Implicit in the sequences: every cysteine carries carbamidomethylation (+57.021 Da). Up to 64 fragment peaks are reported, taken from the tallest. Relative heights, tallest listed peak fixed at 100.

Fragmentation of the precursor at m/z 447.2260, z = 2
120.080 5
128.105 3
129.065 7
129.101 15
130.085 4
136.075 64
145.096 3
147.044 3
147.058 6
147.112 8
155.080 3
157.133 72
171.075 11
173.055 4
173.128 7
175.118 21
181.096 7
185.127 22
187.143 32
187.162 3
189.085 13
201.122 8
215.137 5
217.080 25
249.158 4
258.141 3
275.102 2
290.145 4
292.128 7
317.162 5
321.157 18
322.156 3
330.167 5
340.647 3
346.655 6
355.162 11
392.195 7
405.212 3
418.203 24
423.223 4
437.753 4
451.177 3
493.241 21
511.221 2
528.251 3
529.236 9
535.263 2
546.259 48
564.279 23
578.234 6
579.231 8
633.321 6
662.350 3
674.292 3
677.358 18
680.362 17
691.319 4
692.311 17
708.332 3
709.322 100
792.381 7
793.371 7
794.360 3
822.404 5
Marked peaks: 175.118 y1, 290.145 y2, 418.203 y3, 546.259 y4, 709.322 y5, 355.162 y5(2+), 822.404 y6, 185.127 b2, 528.251 y4-H2O, 529.236 y4-NH3, 346.655 y5-NH3(2+), 157.133 a2, 292.128 YQ internal, 405.212 LYQ internal, 136.075 imm(Y)
First choice: ALYQQDR [confident]
Mods: none | Chemical formula: C38H60N12O13 | Monoisotopic mass: 892.4403 Da | Matched intensity: 51% | Cleavages seen: 6 of 6 | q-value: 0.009 | Species: Caenorhabditis elegans | Neutral mass: 892.437 Da | Residues the ladder does not order: none

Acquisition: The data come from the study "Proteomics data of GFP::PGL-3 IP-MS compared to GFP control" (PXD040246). The material is from Caenorhabditis elegans. The sample: material: embryos; treatment: heat stress (26 °C); extract: GFP-Trap immunoprecipitation. The proteins underwent trypsin digestion. The mass spectrometer used was Orbitrap Exploris 480, with HCD as the fragmentation method.